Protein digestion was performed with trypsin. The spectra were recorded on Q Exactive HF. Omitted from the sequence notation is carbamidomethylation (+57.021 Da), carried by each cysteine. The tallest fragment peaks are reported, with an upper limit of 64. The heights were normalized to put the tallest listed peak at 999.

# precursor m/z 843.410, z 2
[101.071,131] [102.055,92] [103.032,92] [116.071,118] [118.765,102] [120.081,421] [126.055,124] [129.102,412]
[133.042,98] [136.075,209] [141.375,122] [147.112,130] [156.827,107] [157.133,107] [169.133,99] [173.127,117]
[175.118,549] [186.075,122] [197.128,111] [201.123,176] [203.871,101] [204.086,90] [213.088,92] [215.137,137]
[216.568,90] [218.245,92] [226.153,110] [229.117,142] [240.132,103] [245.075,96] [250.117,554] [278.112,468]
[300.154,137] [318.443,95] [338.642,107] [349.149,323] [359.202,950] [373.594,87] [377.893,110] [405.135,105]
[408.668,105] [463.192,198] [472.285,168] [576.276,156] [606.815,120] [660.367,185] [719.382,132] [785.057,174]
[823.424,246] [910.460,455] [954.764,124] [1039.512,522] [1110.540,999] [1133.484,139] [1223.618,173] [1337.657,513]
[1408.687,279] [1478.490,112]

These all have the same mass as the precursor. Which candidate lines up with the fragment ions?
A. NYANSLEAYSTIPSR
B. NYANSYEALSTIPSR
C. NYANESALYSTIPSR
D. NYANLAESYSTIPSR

The peptide is NYANLAESYSTIPSR (D). Matched b and y ions stand at 11 for A, 10 for B, 11 for C and 15 for D.

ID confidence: 0.99
Fragment assignments: 175.118 (y1+), 359.202 (y3+), 472.285 (y4+), 660.367 (y6+), 823.424 (y7+), 910.460 (y8+), 1039.512 (y9+), 1110.540 (y10+), 1223.618 (y11+), 1337.657 (y12+), 1408.687 (y13+), 278.112 (b2+), 349.149 (b3+), 463.192 (b4+), 576.276 (b5+), 250.117 (a2+), 197.128 (internal TI-H2O), 215.137 (internal TI), 102.055 (imm. E), 136.075 (imm. Y)